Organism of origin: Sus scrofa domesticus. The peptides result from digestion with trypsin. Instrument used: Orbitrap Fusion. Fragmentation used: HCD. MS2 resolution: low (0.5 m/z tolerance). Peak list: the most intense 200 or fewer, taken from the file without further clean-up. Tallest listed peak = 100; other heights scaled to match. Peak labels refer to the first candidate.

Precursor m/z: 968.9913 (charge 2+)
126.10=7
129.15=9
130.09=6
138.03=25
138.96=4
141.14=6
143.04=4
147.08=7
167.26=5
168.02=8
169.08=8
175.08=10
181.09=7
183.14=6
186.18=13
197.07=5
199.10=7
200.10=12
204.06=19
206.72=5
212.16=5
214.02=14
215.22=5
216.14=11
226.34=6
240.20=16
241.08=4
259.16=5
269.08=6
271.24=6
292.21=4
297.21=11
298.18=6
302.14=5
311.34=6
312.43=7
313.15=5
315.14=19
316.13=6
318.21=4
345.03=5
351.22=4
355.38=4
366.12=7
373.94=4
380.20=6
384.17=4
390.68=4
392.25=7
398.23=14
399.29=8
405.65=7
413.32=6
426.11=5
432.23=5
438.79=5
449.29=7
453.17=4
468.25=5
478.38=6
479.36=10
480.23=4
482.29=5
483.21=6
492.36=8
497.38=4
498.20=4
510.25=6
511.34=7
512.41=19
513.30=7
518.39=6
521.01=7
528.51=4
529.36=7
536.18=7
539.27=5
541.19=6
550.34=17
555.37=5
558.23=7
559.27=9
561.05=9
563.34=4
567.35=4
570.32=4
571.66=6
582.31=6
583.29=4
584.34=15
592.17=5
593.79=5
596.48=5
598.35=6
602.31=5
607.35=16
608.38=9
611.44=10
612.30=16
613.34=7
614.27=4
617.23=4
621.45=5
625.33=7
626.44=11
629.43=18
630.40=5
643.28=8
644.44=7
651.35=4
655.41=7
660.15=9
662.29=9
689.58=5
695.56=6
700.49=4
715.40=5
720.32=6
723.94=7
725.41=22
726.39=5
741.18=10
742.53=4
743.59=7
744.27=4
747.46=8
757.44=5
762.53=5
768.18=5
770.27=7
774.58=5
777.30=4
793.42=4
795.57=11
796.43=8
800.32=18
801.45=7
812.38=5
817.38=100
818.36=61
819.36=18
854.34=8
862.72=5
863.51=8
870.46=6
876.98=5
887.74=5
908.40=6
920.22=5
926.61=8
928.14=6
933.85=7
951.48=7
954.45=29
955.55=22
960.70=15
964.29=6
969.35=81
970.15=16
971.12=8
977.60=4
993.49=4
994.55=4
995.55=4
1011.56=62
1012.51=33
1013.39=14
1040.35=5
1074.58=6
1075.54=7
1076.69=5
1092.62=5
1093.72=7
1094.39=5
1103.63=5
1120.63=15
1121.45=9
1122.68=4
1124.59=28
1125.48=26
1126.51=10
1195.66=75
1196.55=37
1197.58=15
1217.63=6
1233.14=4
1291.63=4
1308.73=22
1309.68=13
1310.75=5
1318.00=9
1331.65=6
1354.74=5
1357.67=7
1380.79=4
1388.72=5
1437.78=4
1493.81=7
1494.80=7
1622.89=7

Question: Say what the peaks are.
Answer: 175.08 -> y1; 186.18 -> a2; 197.07 -> b2-NH3; 214.02 -> b2; 297.21 -> b3-H2O; 315.14 -> b3; 318.21 -> y2-NH3; 392.25 -> y3; 479.36 -> y4; 480.23 -> y4 13C; 483.21 -> b5-H2O; 541.19 -> b6-NH3; 550.34 -> y5; 558.23 -> b6; 561.05 -> b12²⁺; 607.35 -> y6; 611.44 -> b7-H2O; 612.30 -> b7-NH3; 613.34 -> b7-NH3 13C; 629.43 -> b7; 630.40 -> b7 13C; 720.32 -> y7; 725.41 -> b8-NH3; 726.39 -> b8-NH3 13C; 795.57 -> b9-H2O; 800.32 -> y8-NH3; 801.45 -> y8-NH3 13C; 817.38 -> y8; 818.36 -> y8 13C; 926.61 -> b10; 954.45 -> y9; 993.49 -> y10-H2O; 1011.56 -> y10; 1012.51 -> y10 13C; 1103.63 -> b12-NH3; 1120.63 -> b12; 1121.45 -> b12 13C; 1124.59 -> y11; 1195.66 -> y12; 1196.55 -> y12 13C; 1217.63 -> b13; 1308.73 -> y13; 1309.68 -> y13 13C; 1493.81 -> y16; 1494.80 -> y16 13C; 1622.89 -> y17

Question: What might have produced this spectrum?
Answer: VNTEGGAIALGHPLGASGC(+57.02)R
Match probability: 99%
Close rivals: n/a

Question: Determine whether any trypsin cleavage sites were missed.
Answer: No.

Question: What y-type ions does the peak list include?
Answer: y1, y3, y4, y5, y6, y7, y8, y9, y10, y11, y12, y13, y16 and y17.

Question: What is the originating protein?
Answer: Sterol O-acyltransferase 2 (ACAT2, A0A0B8RZS7), residues 342 to 361.